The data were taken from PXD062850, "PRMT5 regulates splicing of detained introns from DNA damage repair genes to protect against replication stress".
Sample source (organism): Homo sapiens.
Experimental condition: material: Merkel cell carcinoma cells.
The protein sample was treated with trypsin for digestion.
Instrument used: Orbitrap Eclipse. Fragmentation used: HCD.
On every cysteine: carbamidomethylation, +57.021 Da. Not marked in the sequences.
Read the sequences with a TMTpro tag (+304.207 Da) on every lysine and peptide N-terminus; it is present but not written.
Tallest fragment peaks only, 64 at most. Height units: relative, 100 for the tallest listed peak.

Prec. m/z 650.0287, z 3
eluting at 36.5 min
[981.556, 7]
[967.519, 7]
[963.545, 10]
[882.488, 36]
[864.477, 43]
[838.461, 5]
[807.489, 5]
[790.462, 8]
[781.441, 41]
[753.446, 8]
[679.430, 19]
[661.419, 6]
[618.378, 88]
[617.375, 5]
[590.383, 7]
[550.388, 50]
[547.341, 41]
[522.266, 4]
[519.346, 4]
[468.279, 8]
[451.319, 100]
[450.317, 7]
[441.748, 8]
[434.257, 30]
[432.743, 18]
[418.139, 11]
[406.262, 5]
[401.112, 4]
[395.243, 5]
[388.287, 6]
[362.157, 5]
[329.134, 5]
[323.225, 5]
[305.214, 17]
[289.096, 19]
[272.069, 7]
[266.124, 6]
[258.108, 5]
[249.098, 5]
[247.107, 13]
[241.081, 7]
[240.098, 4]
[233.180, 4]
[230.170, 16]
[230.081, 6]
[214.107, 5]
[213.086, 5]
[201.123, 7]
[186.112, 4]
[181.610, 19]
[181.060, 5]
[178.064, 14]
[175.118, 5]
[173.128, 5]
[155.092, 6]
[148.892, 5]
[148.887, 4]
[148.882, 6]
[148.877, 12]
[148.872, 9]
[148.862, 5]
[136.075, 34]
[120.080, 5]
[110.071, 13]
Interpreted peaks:
| m/z | ion |
|---|---|
| 136.075 | Imm-Y |
| 173.128 | int TV-28 |
| 201.123 | int TV |
| 240.098 | int QE-18 |
| 258.108 | int QE |
| 289.096 | int CQ |
| 305.214 | cleaved tag |
| 395.243 | y4-18^2+ |
| 406.262 | a1 |
| 418.139 | int CQE |
| 434.257 | b1 |
| 451.319 | y1 |
| 519.346 | a2 |
| 547.341 | b2 |
| 550.388 | y2 |
| 590.383 | a3 |
| 618.378 | b3 |
| 661.419 | y3-18 |
| 679.430 | y3 |
| 753.446 | a4 |
| 781.441 | b4 |
| 790.462 | y4-17 |
| 807.489 | y4 |
| 864.477 | b5-18 |
| 882.488 | b5 |
| 963.545 | b6-18 |
| 967.519 | y5 |
| 981.556 | b6 |
ID: ELAYTVCQEVK (high)
PTMs: only the fixed ones
Molecular formula: C74[13C]14H144N16[15N]4O26S
Theoretical neutral mass: 1947.0632 Da
Precursor error: +0.5 ppm
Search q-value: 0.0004
Protein match: Tryptophan--tRNA ligase, mitochondrial (WARS2, Q9UGM6)
Residues: 344-354
Organism: Homo sapiens
Measured neutral mass: 1947.064 Da